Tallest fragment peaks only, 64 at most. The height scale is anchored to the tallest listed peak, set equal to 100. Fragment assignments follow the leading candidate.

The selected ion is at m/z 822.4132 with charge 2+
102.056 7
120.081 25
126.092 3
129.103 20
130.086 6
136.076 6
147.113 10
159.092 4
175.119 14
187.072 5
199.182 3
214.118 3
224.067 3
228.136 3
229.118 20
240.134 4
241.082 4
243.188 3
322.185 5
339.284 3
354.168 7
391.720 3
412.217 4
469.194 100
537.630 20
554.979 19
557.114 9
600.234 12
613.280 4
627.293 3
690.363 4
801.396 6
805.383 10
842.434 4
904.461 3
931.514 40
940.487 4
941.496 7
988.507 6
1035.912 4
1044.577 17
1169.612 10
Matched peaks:
102.056 → immonium E
129.103 → y1-H2O
130.086 → y1-NH3
147.113 → y1
229.118 → int. LD
241.082 → b2
354.168 → b3
469.194 → b4
600.234 → b5
690.363 → y6
801.396 → y7-NH3
931.514 → y8
Candidate: [Gln->pyro-Glu]-QELDMLLQTEELAK, 99%
Elemental formula: C71H118N16O26S
Monoisotopic mass: 1642.8124 Da
Precursor mass error: -0.3 ppm
Intensity explained: 53%
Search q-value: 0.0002
From protein: ADP-ribosylation factor, putative (Tb05.26C7.80, Q57X54)
Position in protein: 108-121
Organism: Trypanosoma brucei
Observed mass: 1642.812 Da
Order not fixed by the main ion series: Q1-E2, L7-Q8, T9-A13

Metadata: The sample material stems from Trypanosoma brucei. The sample: material: cells; time: bloodstream form. Cleavage enzyme: trypsin. MS used: Q Exactive. Fragments with a clear isotope pattern were recalculated as singly charged ions.